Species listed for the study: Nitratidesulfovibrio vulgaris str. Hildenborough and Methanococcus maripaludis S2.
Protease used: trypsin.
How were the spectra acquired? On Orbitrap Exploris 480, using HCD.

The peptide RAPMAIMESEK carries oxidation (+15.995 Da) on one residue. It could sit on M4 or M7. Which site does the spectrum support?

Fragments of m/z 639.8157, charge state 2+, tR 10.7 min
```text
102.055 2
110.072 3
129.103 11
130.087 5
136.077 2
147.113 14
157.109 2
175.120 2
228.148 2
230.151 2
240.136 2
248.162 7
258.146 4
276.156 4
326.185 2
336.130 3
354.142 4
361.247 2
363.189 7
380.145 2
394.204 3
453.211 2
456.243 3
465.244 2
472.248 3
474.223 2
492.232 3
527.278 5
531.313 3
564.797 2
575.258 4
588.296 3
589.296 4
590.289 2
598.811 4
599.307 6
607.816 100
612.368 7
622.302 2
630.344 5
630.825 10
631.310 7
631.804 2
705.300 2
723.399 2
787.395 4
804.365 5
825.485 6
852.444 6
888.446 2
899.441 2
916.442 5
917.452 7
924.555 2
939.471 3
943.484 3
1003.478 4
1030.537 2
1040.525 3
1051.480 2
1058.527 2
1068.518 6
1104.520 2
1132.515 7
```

The modification is located at M7, i.e. RAPMAIM(ox)ESEK. Looking at b4 at 456.243 and b5 at 527.278, the match is with M7, not with M4.

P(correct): 0.99
Matched peaks: 102.055: imm(E); 129.103: y1-H2O; 130.087: y1-NH3; 147.113: y1; 228.148: b2; 258.146: y2-H2O; 276.156: y2; 363.189: y3; 394.204: b7++; 456.243: b4; 474.223: y4-H2O; 492.232: y4; 527.278: b5; 607.816: precursor-CH4SO++; 631.310: precursor-NH3++; 723.399: b7-CH4SO; 787.395: b7; 852.444: b8-CH4SO; 888.446: a8; 916.442: b8; 939.471: b9-CH4SO; 1003.478: b9; 1051.480: y9; 1058.527: y10-CH4SO; 1068.518: b10-CH4SO; 1104.520: y10-H2O; 1132.515: b10
Probable co-eluting peptide: ESHVHDVIITK/2 at m/z 639.35, with 248.162: y2; 354.142: b3; 361.247: y3; 453.211: b4; 705.300: b6; 804.365: b7; 825.485: y7; 917.452: b8; 924.555: y8; 1030.537: b9